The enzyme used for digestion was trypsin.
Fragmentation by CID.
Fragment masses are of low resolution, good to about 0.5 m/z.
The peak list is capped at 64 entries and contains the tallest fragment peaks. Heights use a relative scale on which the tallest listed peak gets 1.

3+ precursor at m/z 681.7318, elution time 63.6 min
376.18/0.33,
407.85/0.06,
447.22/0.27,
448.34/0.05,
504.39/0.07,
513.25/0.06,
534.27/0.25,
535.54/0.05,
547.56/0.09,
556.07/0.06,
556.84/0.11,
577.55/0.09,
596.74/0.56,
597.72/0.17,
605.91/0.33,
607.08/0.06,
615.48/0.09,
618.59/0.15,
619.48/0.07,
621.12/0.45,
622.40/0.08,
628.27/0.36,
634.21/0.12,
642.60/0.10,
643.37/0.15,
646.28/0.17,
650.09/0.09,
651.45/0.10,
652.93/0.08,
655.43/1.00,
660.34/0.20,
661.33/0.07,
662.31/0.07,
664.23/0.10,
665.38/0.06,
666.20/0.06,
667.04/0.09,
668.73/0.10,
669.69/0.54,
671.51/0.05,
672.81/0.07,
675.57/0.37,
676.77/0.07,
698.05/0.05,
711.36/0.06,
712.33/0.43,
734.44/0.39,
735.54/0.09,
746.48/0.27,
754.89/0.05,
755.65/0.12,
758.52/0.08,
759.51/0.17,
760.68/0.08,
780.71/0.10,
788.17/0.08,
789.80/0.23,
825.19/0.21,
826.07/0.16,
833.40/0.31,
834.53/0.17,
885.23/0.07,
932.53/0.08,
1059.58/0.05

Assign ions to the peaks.
376.18: y1
447.22: y2
448.34: y2 13C
534.27: y3
596.74: b9-H2O++
605.91: b9++
621.12: y4
643.37: y10++
646.28: b10-H2O++
655.43: b10++
675.57: p-H2O+++
712.33: b11++
734.44: y5
735.54: y5 13C
746.48: b12-H2O++
755.65: b12++
759.51: b5
760.68: b5 13C
833.40: y6
932.53: y7

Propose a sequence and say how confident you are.
#1 [TMT6plex]-ILTSDQHSVVISSAK[TMT6plex], 0.99

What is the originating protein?
Diacylglycerol kinase delta (DGKD, Q16760, Homo sapiens), residues 491 to 505; it is shared, with other genes numbering 1.

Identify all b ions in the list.
b5, b9, b10, b11 and b12.

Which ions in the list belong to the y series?
y1, y2, y3, y4, y5, y6, y7 and y10.